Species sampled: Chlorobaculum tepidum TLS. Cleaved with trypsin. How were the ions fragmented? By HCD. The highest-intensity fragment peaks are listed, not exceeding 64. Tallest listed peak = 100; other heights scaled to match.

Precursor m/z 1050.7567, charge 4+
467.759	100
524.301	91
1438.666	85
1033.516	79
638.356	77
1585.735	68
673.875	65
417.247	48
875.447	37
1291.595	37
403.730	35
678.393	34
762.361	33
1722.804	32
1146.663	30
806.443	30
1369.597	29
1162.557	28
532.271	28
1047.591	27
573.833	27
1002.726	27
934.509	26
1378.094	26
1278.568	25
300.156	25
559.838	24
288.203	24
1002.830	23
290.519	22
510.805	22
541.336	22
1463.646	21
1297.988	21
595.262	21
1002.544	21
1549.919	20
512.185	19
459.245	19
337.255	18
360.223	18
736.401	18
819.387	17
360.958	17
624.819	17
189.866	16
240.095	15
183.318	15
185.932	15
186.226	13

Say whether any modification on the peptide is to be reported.
No, none to report.

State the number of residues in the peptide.
Length: 36 residues.

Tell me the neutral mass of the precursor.
The neutral mass is 4198.998 Da, from (m/z − 1.00728) × 4.

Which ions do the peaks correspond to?
288.203  y2
300.156  AEV internal
403.730  b7++
417.247  y3
459.245  b8-NH3++
467.759  b8++
524.301  b9++
532.271  y4
541.336  b5
573.833  b10++
638.356  b11++
673.875  b12++
678.393  b6
762.361  y6
806.443  b7
875.447  y7
934.509  b8
1033.516  y9
1047.591  b9
1146.663  b10
1162.557  y10
1291.595  y11
1369.597  y23-NH3++
1378.094  y23++
1438.666  y12
1585.735  y13
1722.804  y14

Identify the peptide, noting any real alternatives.
KAEVLHQQLVEAVAETDEELMNHFFEEGTLTEDELR (99%)

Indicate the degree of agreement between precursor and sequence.
The mass error is -0.7 ppm, as the calculated m/z is 1050.7574.

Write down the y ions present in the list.
y2, y3, y4, y6, y7, y9, y10, y11, y12, y13, y14 and y23.

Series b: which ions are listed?
b5, b6, b7, b8, b9, b10, b11 and b12.

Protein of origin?
Elongation factor G (fusA-2, Q8KG26), residues 205 to 240.